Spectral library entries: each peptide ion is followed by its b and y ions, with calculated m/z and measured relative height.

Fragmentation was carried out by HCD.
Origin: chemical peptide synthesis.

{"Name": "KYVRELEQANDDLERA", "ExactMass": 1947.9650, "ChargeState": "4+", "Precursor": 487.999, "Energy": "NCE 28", "masses": [244.65,246.16,302.16,338.69,349.53,359.67,375.20,395.23,449.56,459.76,488.28,523.79,547.34,559.30,603.31,616.33,673.84,676.38,718.34,731.35,789.46,832.38,918.50], "heights": [9,15,2,1,3,2,87,7,10,24,100,63,1,43,28,17,16,2,24,24,2,5,5], "assignment": ["y4++","y2","y5++","b5++","b8+++","y6++","y3","b6++","b11+++","b7++","y4","b8++","b4","b9++","y5","b10++","b11++","b5","y6","b12++","b6","y7","b7"]}

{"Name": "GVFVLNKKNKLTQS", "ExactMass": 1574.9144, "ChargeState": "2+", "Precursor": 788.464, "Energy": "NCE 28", "masses": [157.10,234.11,304.17,335.16,403.23,448.24,516.32,564.85,576.34,587.35,621.39,636.89,671.91,690.38,710.42,735.94,818.47,886.55,946.57,1060.61,1128.69,1173.69,1241.77], "heights": [10,26,100,32,45,8,14,7,9,18,9,16,33,14,34,91,26,7,11,30,10,27,13], "assignment": ["b2","y2","b3","y3","b4","y4","b5","b10++","y5","y10++","b11++","y11++","b12++","y6","y12++","b13++","y7","b8","y8","y9","b10","y10","b11"]}

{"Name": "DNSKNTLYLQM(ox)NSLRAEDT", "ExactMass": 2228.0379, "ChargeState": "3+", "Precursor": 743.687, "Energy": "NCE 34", "masses": [120.07,230.08,235.09,317.11,330.65,445.20,468.72,559.25,591.27,660.29,704.36,773.38,791.39,905.43,936.44,1052.47,1180.53], "heights": [80,26,33,17,11,14,16,23,34,49,36,100,49,65,59,52,22], "assignment": ["y1","b2","y2","b3","b6++","b4","b8++","b5","y5","b6","y6","b7","y7","y8","b8","y9","y10"]}

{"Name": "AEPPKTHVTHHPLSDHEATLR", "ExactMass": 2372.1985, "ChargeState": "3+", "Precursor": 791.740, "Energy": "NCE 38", "masses": [175.12,201.09,363.70,460.29,464.73,521.27,569.80,589.33,638.33,726.39,757.38,841.42,925.97,928.45,1038.54,1041.53,1138.59,1275.64], "heights": [19,14,4,18,9,11,36,5,5,64,4,11,10,27,13,12,100,6], "assignment": ["y1","b2","y6++","y4","y8++","y9++","y10++","y5","y11++","y6","y13++","y7","y16++","y8","y18++","y9","y10","y11"]}

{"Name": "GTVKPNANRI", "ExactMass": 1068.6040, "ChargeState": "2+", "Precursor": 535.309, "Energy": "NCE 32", "masses": [159.08,342.69,406.74,456.27,469.76,473.28,587.33,684.38,812.47,911.54], "heights": [3,3,11,1,4,1,4,100,12,3], "assignment": ["b2","y6++","y7++","y8++","b9++","y4","y5","y6","y7","y8"]}

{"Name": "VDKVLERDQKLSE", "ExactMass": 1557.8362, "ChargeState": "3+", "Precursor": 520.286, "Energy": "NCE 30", "masses": [148.06,215.10,235.09,343.20,348.18,438.23,442.27,478.26,502.75,559.30,604.33,606.34,608.83,662.88,672.88,706.40,730.39], "heights": [24,29,43,14,5,5,19,10,14,76,14,14,100,19,90,10,100], "assignment": ["y1","b2","y2","b3","y3","y7++","b4","b8++","y8++","y9++","y5","b10++","y10++","b11++","y11++","b12++","y12++"]}

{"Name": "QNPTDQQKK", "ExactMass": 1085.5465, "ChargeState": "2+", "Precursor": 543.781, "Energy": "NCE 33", "masses": [147.11,243.11,266.17,275.21,403.27,422.73,479.75,531.32,646.35,747.40,844.45,958.50], "heights": [18,23,3,9,6,42,4,14,14,21,100,8], "assignment": ["y1","b2","y4++","y2","y3","y7++","y8++","y4","y5","y6","y7","y8"]}

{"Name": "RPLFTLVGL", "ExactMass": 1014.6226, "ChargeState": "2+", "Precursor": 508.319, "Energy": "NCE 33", "masses": [132.10,189.12,288.19,308.18,364.73,367.25,514.31,615.36,728.45,827.51,884.54], "heights": [28,53,5,2,3,2,4,31,100,56,30], "assignment": ["y1","y2","y3","b5++","b6++","b3","b4","b5","b6","b7","b8"]}

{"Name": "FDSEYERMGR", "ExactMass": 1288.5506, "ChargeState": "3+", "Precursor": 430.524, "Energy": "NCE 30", "masses": [175.12,260.14,263.10,324.67,363.18,406.20,470.72,514.23,571.75], "heights": [7,7,5,1,3,16,7,100,93], "assignment": ["y1","y4++","b2","y5++","y3","y6++","y7++","y8++","y9++"]}